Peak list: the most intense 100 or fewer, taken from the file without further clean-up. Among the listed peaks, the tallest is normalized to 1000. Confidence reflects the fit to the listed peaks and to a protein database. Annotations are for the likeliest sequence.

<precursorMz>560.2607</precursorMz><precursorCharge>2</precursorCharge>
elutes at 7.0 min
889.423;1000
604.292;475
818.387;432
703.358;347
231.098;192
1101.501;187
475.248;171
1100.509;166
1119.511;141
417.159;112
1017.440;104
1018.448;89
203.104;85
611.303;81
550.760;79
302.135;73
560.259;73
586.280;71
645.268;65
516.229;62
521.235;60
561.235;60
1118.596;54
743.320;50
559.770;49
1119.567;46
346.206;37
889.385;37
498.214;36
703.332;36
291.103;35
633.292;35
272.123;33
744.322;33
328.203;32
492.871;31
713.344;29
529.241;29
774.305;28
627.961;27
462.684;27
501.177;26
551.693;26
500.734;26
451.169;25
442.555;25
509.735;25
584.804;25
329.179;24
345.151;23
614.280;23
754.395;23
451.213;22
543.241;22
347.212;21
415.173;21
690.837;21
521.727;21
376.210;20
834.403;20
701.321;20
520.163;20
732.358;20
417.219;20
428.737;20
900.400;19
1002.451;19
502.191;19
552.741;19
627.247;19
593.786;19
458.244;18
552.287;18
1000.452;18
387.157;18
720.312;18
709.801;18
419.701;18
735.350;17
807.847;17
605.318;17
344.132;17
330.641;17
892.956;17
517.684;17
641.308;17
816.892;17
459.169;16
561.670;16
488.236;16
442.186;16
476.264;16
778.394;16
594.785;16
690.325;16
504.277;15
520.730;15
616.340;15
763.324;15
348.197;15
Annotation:
m/z 346.206: y3+
m/z 475.248: y4+
m/z 604.292: y5+
m/z 703.358: y6+
m/z 818.387: y7+
m/z 889.423: y8+
m/z 509.735: y9++
m/z 231.098: b2+
m/z 302.135: b3+
m/z 417.159: b4+
m/z 516.229: b5+
m/z 645.268: b6+
m/z 774.305: b7+
m/z 329.179: y3-NH3+
m/z 586.280: y5-H2O+
m/z 1000.452: y9-H2O+
m/z 500.734: y9-H2O++
m/z 498.214: b5-H2O+
m/z 203.104: a2+
m/z 488.236: a5+
m/z 560.259: precursor++
m/z 1119.511: precursor+
Putative peptide: TEADVEEQAK
Confidence in the match: 0.99
Not ruled out: -
Mods: none
Molecular formula: C45H74N12O21
Intensity explained: 59%
Bond coverage: 7 of 9
Taxon: Akkermansia muciniphila
Neutral mass: 1118.507 Da

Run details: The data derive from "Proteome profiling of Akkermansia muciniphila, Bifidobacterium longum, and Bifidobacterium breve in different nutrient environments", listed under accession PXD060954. Biological source: Akkermansia muciniphila ATCC BAA-835. Proteolysis: trypsin. Instrument for these spectra: timsTOF Pro.